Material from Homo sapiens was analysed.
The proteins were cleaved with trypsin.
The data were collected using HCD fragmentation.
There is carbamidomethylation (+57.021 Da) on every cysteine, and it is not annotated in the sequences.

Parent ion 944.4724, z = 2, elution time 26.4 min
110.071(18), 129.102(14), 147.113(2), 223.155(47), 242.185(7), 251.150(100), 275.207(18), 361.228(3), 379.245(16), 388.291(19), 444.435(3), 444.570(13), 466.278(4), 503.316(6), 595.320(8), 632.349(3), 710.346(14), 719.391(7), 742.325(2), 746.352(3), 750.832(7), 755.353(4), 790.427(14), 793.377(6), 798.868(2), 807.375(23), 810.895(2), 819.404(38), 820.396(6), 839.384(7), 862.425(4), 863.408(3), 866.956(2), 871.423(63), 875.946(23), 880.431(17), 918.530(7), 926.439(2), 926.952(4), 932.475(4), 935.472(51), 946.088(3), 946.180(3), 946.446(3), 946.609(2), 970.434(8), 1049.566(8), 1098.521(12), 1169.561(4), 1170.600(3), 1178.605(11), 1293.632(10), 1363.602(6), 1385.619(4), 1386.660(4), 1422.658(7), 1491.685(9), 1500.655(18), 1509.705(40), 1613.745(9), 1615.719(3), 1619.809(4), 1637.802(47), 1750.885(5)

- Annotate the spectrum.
  110.071 [immonium H] | 129.102 [y1-H2O] | 147.113 [y1] | 223.155 [a2] | 242.185 [internal-LK] | 251.150 [b2] | 275.207 [y2] | 379.245 [b3] | 388.291 [y3] | 466.278 [b4] | 503.316 [y4] | 595.320 [b5] | 710.346 [b6] | 719.391 [y6] | 742.325 [b13-NH3++] | 746.352 [y13-H2O++] | 750.832 [b13++] | 755.353 [y13++] | 790.427 [y7] | 798.868 [b14-NH3++] | 807.375 [b14++] | 810.895 [y14-NH3++] | 819.404 [y14++] | 839.384 [b7] | 862.425 [b15-H2O++] | 871.423 [b15++] | 875.946 [y15++] | 918.530 [y8] | 935.472 [parent-H2O++] | 970.434 [b8] | 1049.566 [y9] | 1098.521 [b9] | 1169.561 [b10] | 1178.605 [y10] | 1293.632 [y11] | 1491.685 [y13-H2O] | 1500.655 [b13] | 1509.705 [y13] | 1613.745 [b14] | 1637.802 [y14] | 1750.885 [y15]

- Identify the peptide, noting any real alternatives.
  HLKSEDEMKASEDLKK - 0.99